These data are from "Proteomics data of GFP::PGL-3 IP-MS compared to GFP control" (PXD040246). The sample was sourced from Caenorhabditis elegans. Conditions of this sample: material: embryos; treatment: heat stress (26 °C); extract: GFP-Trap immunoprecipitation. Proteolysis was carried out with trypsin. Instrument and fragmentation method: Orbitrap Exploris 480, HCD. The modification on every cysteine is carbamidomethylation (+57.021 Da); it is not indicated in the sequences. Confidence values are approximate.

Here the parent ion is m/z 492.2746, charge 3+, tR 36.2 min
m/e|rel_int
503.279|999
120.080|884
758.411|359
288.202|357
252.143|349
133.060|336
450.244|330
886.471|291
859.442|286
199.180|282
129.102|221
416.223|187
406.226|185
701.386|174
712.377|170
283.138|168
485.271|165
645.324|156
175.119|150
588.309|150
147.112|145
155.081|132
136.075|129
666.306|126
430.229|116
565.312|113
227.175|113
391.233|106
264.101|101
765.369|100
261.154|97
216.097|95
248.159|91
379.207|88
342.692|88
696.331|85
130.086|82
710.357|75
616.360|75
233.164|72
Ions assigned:
y(1) 147.11
y(2) 248.16
y(4) 406.23
y(5) 503.28
y(5)(2+) 252.14
y(6) 616.36
b(5) 565.31
b(6) 712.38
b(7) 859.44
b(7)(2+) 430.23
y(1)-H2O 129.10
y(1)-NH3 130.09
y(5)-H2O 485.27
int. PG 155.08
immonium F 120.08
Peptide call: GKHEIFFIPGTTK
Estimated confidence: high
Modified residues: none | Elemental formula: C70H107N17O18 | Calculated mass: 1473.7980 Da | Bonds covered: 7 of 12 | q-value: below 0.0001 | Source protein: DRBM domain-containing protein (rde-4, G5EBF5) | Position in protein: 108-120 | Species: Caenorhabditis elegans | Precursor neutral mass: 1473.802 Da